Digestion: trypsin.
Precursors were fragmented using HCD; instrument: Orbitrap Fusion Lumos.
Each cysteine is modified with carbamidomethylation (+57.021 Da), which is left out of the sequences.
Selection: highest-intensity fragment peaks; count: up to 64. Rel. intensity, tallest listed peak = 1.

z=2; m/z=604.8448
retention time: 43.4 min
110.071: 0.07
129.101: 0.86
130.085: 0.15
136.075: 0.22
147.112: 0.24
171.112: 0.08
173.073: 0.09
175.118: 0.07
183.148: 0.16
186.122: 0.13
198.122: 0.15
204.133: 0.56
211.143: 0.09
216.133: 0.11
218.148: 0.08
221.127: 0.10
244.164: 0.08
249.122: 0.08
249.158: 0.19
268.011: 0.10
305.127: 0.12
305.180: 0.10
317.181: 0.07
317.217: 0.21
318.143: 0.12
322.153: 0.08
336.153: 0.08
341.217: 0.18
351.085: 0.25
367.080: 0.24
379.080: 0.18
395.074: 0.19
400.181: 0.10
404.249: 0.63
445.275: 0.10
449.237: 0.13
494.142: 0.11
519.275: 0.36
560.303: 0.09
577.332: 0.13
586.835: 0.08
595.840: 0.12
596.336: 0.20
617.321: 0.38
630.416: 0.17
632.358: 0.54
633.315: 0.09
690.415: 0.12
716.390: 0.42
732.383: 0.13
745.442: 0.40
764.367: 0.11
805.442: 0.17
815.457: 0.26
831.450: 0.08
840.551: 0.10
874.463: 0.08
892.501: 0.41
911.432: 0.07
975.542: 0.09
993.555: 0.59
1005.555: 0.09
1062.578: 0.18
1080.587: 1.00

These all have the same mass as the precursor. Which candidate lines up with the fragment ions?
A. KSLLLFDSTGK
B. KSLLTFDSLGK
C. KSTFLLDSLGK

Option C, KSTFLLDSLGK.

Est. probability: 99%
Interpreted peaks: 1080.587: y10 | 129.101: y1-18 | 404.249: y4 | 993.555: y9 | 204.133: y2 | 632.358: y6 | 892.501: y8 | 745.442: y7 | 519.275: y5 | 147.112: y1 | 317.217: y3 | 596.336: p-17(2+) | 1062.578: b10 | 805.442: b7 | 130.085: y1-17 | 198.122: b2-18 | 186.122: y2-18 | 449.237: STFL internal | 577.332: b5 | 318.143: STF-18 internal | 690.415: b6 | 595.840: p-18(2+) | 216.133: b2 | 221.127: TF-28 internal | 975.542: y9-18 | 1005.555: b9 | 560.303: b5-17 | 171.112: LG internal | 249.122: TF internal | 874.463: b8-18 | 336.153: STF internal | 317.181: b3